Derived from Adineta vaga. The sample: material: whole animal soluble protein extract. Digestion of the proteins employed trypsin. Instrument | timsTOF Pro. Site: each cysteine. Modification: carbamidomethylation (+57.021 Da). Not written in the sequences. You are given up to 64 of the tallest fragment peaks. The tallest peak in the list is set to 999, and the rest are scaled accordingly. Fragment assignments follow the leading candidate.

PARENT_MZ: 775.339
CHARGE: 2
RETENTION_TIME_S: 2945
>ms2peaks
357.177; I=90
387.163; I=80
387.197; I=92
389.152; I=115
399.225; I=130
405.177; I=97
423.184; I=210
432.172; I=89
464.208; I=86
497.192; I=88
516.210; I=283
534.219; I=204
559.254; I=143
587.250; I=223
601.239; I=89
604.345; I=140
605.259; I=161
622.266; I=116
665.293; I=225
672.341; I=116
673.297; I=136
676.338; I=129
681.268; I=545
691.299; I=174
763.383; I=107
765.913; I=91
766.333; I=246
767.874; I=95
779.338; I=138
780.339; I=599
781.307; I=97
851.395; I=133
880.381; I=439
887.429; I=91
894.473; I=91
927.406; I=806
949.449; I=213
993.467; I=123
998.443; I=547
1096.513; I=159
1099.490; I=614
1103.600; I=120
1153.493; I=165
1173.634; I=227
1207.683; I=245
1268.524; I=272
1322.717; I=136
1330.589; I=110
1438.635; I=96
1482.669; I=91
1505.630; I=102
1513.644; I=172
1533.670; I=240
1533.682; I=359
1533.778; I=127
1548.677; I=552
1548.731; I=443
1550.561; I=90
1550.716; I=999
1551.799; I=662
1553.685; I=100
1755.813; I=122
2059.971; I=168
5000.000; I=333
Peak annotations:
681.268	y5
780.339	y6
927.406	y7
464.208	y7^2
998.443	y8
1099.490	y9
673.297	y11-H2O^2
534.219	b5-H2O
605.259	b6-H2O
851.395	b8-H2O
766.333	prec-H2O^2
423.184	internal-GTYT
Assignment: EGTYTAFVCDQMK - 0.90
Formula: C66H100N16O23S2
Intensity explained: 30%
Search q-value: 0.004
Precursor neutral mass: 1548.663 Da
Residues whose order the peaks leave open: E1-Y4, C9-K13